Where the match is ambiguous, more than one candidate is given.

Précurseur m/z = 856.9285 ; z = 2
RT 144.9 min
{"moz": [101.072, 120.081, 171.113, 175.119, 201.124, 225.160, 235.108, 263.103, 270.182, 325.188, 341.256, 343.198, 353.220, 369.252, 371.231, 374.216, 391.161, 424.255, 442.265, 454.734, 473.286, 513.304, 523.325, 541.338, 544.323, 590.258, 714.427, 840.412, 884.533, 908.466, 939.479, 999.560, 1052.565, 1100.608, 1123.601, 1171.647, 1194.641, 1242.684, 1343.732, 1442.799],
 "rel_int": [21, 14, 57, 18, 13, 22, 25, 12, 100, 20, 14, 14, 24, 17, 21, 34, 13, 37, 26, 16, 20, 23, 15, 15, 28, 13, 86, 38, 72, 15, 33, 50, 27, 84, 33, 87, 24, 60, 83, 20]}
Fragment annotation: 840.412 = y8, 939.479 = y9, 1052.565 = y10, 1123.601 = y11, 1194.641 = y12, 263.103 = b2, 391.161 = b3, 590.258 = b5, 235.108 = a2, 101.072 = immonium Q, 120.081 = immonium F
Plausible peptides: {"DFQQAALVSFATTGEK": 0.90}
Mass error: +0.4 ppm; Matched intensity: 19%; Backbone bonds with an ion: 7 of 15; Species: Gallus gallus

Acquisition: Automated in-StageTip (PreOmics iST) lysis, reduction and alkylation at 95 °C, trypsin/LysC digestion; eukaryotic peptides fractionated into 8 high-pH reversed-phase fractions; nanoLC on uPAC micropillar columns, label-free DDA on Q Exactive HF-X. Experimental condition: organism: Gallus gallus; fraction: high-pH fraction 7. The peptides come from proteins digested with trypsin. Frag. method: HCD.